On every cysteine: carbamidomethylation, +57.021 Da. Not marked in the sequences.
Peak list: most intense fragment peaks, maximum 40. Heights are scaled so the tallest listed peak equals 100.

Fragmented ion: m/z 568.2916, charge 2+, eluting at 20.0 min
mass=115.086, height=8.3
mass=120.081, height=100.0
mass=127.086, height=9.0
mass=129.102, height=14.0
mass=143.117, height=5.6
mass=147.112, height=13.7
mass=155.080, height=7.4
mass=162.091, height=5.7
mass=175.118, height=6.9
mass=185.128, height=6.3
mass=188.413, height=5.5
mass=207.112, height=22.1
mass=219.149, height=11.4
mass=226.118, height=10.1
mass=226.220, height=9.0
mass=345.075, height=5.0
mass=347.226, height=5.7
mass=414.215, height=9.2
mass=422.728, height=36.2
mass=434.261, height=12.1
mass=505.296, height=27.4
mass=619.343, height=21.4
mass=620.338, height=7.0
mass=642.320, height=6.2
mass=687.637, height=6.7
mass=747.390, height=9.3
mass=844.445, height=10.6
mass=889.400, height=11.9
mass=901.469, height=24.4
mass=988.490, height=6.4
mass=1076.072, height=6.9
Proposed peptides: {"FSGPQNASSLK": "99%"}
Chemical formula: C49H78N14O17
Monoisotopic mass: 1134.5669 Da
Matched intensity: 77%
Backbone bonds with an ion: 9 of 10
Neutral mass: 1134.569 Da
Residues whose order the peaks leave open: S9-L10
What each peak is:
147.112 y(1)
347.226 y(3)
434.261 y(4)
505.296 y(5)
619.343 y(6)
747.390 y(7)
844.445 y(8)
422.728 y(8)++
901.469 y(9)
988.490 y(10)
129.102 y(1)-H2O
414.215 y(8)-NH3++
207.112 a(2)
127.086 int. GP-CO
155.080 int. GP
226.118 int. PQ
120.081 immonium F

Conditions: The biological source of the sample is Homo sapiens. Sample details: material: primary proximal tubular epithelial cells; method: SILAC spike-in (heavy reference), Q Exactive. MS/MS fragmentation: HCD.